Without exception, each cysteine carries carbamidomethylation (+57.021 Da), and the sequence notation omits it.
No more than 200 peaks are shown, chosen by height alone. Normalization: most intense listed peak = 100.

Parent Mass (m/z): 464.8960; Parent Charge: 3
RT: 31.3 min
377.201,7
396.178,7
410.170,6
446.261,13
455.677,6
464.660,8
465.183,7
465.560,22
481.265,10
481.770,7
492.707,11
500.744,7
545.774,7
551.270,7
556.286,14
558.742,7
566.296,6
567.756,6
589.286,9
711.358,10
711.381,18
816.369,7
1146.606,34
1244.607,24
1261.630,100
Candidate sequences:
* MDGQHLHQGELK [very likely]
PTMs: none | Matched intensity: 57% | Bond coverage: 5 of 11 | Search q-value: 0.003 | Neutral mass: 1391.666 Da | Order not shown by the fragments: G3-Q4, H5-L6, H7-Q8, G9-K12
Marked peaks: 446.261 = y4, 481.265 = y8^2, 481.770 = y8^2 isotope, 711.381 = y6, 1146.606 = y10, 1244.607 = y11-NH3, 1261.630 = y11

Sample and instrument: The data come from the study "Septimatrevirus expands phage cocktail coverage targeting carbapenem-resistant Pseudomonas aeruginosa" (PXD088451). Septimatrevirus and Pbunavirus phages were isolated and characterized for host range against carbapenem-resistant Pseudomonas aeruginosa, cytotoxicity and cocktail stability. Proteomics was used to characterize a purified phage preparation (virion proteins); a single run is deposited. Proteolytic enzyme: trypsin. Acquisition was done on timsTOF HT.